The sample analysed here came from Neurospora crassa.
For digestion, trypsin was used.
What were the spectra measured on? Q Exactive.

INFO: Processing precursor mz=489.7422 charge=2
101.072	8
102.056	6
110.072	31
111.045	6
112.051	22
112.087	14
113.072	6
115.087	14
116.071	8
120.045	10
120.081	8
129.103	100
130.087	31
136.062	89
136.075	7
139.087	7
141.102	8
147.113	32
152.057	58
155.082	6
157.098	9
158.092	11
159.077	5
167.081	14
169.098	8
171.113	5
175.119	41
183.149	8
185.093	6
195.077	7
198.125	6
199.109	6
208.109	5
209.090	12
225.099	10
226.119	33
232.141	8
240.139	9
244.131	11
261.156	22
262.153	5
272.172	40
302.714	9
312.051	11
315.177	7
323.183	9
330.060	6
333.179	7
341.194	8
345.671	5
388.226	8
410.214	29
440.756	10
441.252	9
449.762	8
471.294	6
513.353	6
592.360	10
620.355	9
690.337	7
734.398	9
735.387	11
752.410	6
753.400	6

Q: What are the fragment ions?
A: 147.113 y1, 261.156 y2, 471.294 y4, 185.093 b2, 341.194 b3, 129.103 y1-H2O, 130.087 y1-NH3, 244.131 y2-NH3, 167.081 b2-H2O, 323.183 b3-H2O, 410.214 b4-H3PO4, 620.355 b6-H3PO4, 734.398 b7-H3PO4, 157.098 a2, 440.756 precursor-H3PO4++, 112.087 immonium R-NH3

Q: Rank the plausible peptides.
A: SPRS[Phospho]PLNK [probable, 90%]; or S[Phospho]PRSPLNK [outside chance, 5%]
The peaks do not settle the modification site.